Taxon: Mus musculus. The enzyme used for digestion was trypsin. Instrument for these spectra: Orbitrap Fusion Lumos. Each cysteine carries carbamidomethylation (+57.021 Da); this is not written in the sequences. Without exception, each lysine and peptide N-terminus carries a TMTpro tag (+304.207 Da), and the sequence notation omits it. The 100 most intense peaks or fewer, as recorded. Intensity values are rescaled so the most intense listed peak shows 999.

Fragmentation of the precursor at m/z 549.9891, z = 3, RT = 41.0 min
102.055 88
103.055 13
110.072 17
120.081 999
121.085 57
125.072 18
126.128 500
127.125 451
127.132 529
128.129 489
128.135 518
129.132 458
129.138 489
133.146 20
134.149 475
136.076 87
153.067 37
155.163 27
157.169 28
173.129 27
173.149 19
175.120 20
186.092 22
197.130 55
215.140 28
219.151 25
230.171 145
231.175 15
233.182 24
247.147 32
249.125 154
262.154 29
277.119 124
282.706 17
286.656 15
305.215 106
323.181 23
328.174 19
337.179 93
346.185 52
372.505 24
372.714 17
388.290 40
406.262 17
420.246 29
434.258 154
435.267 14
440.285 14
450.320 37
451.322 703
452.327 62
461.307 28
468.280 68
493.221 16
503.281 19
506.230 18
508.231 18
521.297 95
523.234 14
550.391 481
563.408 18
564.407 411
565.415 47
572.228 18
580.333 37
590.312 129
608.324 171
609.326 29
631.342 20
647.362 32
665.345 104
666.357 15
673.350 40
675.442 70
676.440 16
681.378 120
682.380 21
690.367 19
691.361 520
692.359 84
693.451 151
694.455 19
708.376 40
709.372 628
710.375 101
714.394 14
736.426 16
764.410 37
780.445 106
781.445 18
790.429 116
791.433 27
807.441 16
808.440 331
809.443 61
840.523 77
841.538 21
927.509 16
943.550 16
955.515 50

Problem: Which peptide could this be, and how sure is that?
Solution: ESSTVFELK, confident

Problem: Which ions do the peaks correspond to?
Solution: 120.08 imm. F, 451.32 y1, 709.37 b4, 127.13 reporter ion, 691.36 b4-H2O, 128.14 reporter ion, 126.13 reporter ion, 128.13 reporter ion, 129.14 reporter ion, 134.15 reporter ion, 129.13 reporter ion, 127.13 reporter ion, 564.41 y2, 808.44 b5, 608.32 b3, 249.13 int(FE-CO), 434.26 b1, 693.45 y3, 590.31 b3-H2O, 277.12 int(FE), 681.38 a4, 790.43 b5-H2O, 780.45 a5, 305.22 tag ion, 710.38 b4 iso1, 521.30 b2, 102.06 imm. E, 692.36 b4-H2O iso1, 840.52 y4, 675.44 y3-H2O, 452.33 y1 iso1, 809.44 b5 iso1, 121.09 imm. F iso1, 955.52 b6, 565.42 y2 iso1, 580.33 a3, 247.15 int(VF), 609.33 b3 iso1, 791.43 b5-H2O iso1, 219.15 int(VF-CO), 682.38 a4 iso1, 133.15 reporter ion, 694.46 y3 iso1, 503.28 b2-H2O, 781.45 a5 iso1, 282.71 y2^2, 406.26 a1, 676.44 y3-H2O iso1, 927.51 a6